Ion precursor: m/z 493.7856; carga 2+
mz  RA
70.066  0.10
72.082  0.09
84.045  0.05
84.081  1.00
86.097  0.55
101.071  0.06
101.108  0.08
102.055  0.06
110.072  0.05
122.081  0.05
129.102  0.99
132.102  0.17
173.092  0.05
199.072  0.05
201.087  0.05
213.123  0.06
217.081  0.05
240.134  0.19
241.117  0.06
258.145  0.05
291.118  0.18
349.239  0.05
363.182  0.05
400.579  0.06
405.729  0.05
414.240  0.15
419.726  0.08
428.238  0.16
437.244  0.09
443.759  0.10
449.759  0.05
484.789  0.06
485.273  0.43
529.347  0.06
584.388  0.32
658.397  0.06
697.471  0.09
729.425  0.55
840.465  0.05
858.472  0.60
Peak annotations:
84.045	imm E-H2O
84.081	imm K-NH3
86.097	imm L/I
101.071	imm Q
101.108	a1
102.055	imm E
132.102	y1
173.092	int EA-CO
201.087	int EA
240.134	b2-H2O
241.117	b2-NH3
258.145	b2
363.182	b6-NH3 2+
419.726	b7-NH3 2+
428.238	b7 2+
485.273	precursor-NH3 2+
529.347	y4
729.425	y6
840.465	y7-H2O
858.472	y7
Top hit: KEAERQLL
Confidence in the match: 99%
Mods: none
Formula: C42H75N13O14
Share of listed intensity explained: 62%
Bonds covered: 4 of 7
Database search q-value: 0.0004
From protein: Tyrosine-protein kinase Blk (BLK, P51451)
Location: 132-139
Species: Homo sapiens
Observed mass: 985.557 Da
Order taken from the database: A3-E4, R5-L7

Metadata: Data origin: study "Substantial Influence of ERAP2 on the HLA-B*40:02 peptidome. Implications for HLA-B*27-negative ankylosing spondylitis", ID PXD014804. The sample was sourced from Homo sapiens. Sample details: strain: HMy2.C1R transfected with HLA-B*40:02; material: B lymphoblastoid cells; extract: HLA class I-bound peptides (W6/32 immunoaffinity, acid elution). These are peptides measured without any protease digest. Instrument and fragmentation method: Q Exactive, HCD.